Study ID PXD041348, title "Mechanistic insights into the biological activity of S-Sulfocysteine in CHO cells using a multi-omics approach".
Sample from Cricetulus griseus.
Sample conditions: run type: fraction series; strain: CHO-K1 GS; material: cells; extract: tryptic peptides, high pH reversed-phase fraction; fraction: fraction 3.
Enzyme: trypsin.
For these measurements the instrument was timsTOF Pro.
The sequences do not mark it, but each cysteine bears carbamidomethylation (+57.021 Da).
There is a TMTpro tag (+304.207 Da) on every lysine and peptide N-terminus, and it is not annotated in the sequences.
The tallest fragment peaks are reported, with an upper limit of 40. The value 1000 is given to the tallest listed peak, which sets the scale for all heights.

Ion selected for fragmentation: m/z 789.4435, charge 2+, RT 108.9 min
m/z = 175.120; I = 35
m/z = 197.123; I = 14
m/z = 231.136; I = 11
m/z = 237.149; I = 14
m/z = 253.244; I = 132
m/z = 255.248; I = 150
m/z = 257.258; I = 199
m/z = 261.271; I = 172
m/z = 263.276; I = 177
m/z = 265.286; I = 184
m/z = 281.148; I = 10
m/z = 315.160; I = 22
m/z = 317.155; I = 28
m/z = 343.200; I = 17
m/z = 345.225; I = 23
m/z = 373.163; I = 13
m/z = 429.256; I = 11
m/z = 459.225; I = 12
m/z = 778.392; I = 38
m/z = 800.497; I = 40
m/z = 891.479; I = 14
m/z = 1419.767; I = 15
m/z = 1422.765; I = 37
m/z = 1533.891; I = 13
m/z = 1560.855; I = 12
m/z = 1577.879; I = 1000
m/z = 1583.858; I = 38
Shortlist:
* EASADLLTQIGR (prob. 0.90)
PTMs: only the fixed ones; Elemental formula: C61[13C]7H117N17[15N]2O23; Protein: Transmembrane protein 109 (Tmem109, G3IE05); Taxon: Cricetulus griseus; Neutral mass: 1576.872 Da
Fragment matches: 175.120 y1 | 345.225 y3 | 778.392 b5 | 800.497 y7 | 891.479 b6 | 1577.879 precursor